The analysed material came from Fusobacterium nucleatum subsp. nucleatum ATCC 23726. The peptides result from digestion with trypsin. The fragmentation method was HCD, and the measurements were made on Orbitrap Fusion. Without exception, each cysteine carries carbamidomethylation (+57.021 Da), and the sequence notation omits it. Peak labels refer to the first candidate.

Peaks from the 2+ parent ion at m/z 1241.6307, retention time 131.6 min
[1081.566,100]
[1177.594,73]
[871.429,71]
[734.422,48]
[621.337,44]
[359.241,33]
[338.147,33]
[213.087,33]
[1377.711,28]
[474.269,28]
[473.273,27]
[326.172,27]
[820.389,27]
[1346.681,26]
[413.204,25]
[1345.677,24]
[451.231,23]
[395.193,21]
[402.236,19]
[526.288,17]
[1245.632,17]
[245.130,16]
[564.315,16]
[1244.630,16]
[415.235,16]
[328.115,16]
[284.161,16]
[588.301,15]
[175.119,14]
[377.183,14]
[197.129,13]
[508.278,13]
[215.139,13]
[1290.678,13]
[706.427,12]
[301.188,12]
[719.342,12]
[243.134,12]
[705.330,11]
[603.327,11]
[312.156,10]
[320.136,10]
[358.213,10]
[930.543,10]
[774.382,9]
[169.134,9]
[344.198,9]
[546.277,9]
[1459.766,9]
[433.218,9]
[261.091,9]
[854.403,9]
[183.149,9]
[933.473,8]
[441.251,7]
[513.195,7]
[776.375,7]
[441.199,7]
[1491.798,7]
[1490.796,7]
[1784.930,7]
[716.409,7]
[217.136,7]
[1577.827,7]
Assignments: a2 = 215.14, b2 = 243.13, y3-17 = 284.16, y3 = 301.19, b3-18 = 312.16, int. LPF = 358.21, y4 = 402.24, b4-18 = 413.20, y5 = 473.27, b5-18 = 526.29, y6 = 588.30, int. PFITMD = 705.33, y7 = 719.34, y8 = 820.39, y9 = 933.47, y11 = 1177.59, y12 = 1290.68, y13 = 1377.71, y14 = 1490.80, y14 iso1 = 1491.80, y15 = 1577.83
Sequences that fit:
  ELSTLMETSISLPFITMDATGPK | near certain, 99%
Elemental formula: C109H180N24O37S2
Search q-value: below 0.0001
Source protein: Chaperone protein DnaK (dnaK, Q8RH05)
Protein positions: 243-265
Species: Fusobacterium nucleatum
Order not fixed by the main ion series: E1-L2, S3-T8, P13-F14, G21-K23